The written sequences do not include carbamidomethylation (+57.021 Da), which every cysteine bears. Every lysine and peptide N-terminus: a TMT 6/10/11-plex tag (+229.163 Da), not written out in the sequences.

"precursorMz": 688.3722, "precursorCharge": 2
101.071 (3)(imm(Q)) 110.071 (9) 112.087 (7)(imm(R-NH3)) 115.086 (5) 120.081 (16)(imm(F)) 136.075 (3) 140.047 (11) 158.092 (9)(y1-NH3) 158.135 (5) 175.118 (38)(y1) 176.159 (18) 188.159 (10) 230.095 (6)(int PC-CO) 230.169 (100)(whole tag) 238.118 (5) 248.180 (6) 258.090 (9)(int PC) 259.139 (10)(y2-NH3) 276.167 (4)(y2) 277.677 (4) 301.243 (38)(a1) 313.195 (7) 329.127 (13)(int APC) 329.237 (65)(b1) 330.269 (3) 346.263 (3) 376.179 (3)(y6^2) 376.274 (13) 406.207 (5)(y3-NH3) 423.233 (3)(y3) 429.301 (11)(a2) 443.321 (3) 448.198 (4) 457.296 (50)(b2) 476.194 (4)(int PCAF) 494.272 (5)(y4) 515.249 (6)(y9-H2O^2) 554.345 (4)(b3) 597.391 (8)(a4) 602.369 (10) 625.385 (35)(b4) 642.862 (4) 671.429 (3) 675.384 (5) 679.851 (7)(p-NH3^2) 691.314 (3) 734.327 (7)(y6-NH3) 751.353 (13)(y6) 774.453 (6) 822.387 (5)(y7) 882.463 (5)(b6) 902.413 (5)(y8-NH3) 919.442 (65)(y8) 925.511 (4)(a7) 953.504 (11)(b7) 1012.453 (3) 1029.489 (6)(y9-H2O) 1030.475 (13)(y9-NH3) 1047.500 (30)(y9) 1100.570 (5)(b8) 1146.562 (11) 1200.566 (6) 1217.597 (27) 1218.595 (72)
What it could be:
- VQPAPCAFTR (prob. 99%)
Chemical formula: C58[13C]4H99N16[15N]O16S
Bonds covered: 8 of 9
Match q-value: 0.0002

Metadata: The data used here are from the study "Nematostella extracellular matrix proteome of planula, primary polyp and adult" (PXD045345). The sample under study is from Nematostella vectensis. Mesoglea decellularized with N-lauryl-sarcosinate and water washes; proteins solubilized in 1 M DTT at 90 °C, TCA precipitated, SP3 trypsin digestion, TMT10plex labelling pooled as TMT9plex, offline high pH RP fractionation, LC-MS/MS on Q Exactive. Sample conditions: material: decellularized mesoglea (extracellular matrix). Protease: trypsin. Data acquired on Q Exactive.